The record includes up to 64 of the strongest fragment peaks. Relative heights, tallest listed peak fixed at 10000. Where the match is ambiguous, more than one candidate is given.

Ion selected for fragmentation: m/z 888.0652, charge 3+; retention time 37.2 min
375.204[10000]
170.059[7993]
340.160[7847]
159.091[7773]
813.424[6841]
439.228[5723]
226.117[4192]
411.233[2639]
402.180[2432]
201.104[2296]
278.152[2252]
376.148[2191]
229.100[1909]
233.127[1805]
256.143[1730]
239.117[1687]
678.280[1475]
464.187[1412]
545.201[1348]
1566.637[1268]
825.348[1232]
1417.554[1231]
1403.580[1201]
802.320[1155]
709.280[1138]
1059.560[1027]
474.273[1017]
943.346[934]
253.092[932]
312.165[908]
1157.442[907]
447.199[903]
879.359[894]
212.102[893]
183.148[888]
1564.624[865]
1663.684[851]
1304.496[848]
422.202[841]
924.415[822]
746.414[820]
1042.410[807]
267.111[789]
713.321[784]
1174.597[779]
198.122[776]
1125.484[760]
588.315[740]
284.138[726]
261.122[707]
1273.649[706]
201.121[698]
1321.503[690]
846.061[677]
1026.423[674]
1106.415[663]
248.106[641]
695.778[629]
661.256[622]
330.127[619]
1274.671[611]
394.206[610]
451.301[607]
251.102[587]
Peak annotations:
W immonium 159.091
a2 256.143
y2-NH3 261.122
y2 278.152
b2 284.138
int. DVD 330.127
int. PQN 340.160
y3 375.204
int. PYD 376.148
int. VPQN 439.228
b3 447.199
int. PNHD 464.187
y4 474.273
y5 588.315
int. PNHDVD 678.280
b13++ 802.320
y7 813.424
y9 1059.560
y10 1174.597
y11 1273.649
Peptide candidates:
  WPYDYSNPNHDVDFVPQNVPMK	strong
Mods: none
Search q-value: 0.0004

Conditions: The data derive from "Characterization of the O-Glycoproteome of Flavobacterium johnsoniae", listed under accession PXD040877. The sample was taken from Flavobacterium johnsoniae UW101. The digestion used trypsin. MS used: Orbitrap Fusion Lumos.